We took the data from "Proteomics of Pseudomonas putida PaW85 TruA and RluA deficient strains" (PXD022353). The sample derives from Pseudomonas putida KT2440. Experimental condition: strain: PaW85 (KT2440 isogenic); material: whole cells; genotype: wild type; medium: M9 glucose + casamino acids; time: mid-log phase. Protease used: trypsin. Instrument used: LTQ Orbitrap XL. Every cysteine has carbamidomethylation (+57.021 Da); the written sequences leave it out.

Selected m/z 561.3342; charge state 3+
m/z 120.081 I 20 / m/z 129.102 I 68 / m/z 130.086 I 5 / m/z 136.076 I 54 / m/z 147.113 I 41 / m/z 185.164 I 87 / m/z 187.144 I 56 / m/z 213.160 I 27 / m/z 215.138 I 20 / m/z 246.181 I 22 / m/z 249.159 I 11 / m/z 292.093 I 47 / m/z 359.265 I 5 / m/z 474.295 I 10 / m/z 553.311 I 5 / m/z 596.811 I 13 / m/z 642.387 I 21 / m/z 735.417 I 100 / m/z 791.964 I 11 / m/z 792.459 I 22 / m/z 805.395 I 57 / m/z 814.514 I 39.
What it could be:
1) VLADDRLVIGGVN[Deamidated]LVK (probable, 85%)
2) something unlisted (unlikely, 15%)
Monoisotopic mass: 1680.9774 Da
Matched intensity: 54%
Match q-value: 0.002
From protein: Large ribosomal subunit protein uL24 (rplX, Q88QM4)
Residues the ladder does not order: A3-D4, D5-V12
Annotation: 129.10 -> y(1)-H2O | 130.09 -> y(1)-NH3 | 147.11 -> y(1) | 185.16 -> a(2) | 213.16 -> b(2) | 246.18 -> y(2) | 359.27 -> y(3) | 474.30 -> y(4) | 642.39 -> y(12)++ | 735.42 -> y(14)++ | 791.96 -> y(15)++